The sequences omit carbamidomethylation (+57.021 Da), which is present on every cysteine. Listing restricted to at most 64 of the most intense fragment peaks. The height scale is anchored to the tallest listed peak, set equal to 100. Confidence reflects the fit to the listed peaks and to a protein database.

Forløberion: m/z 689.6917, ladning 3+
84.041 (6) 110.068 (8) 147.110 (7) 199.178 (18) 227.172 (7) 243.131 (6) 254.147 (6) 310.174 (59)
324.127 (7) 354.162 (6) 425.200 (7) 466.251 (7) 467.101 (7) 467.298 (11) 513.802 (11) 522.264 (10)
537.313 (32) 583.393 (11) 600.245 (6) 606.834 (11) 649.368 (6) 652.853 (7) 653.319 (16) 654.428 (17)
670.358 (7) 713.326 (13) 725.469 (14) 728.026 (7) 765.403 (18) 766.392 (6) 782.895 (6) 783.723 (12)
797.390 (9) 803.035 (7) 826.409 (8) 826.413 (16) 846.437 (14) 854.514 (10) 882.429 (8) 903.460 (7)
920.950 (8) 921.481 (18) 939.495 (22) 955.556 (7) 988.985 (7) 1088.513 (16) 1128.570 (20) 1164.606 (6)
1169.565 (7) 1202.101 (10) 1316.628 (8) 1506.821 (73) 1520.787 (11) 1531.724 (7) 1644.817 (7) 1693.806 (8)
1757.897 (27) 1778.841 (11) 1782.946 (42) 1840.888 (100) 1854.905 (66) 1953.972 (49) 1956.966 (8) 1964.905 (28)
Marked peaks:
199.178 → a2
227.172 → b2
310.174 → y2
425.200 → y3
653.319 → y5
766.392 → y6
782.895 → y13 2+
826.409 → b7
903.460 → y7
920.950 → y15 2+
921.481 → b8-H2O
939.495 → b8
1128.570 → y9
1164.606 → b10
1693.806 → y14
1757.897 → b15
1840.888 → y15
1953.972 → y16
Top candidate: LLFEHGEIPQHIIDDYK - 99%
PTMs: none | Calculated monoisotopic mass: 2066.0473 Da | Precursor error: +2.9 ppm | Explained intensity: 38% | Backbone bonds with an ion: 11 of 16 | From protein: Elongation factor 1-alpha (tuf, A0A1N5VKZ6)

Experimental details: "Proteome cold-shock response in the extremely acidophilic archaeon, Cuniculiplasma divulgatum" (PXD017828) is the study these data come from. Species sampled: Cuniculiplasma divulgatum. Digestion enzyme: trypsin.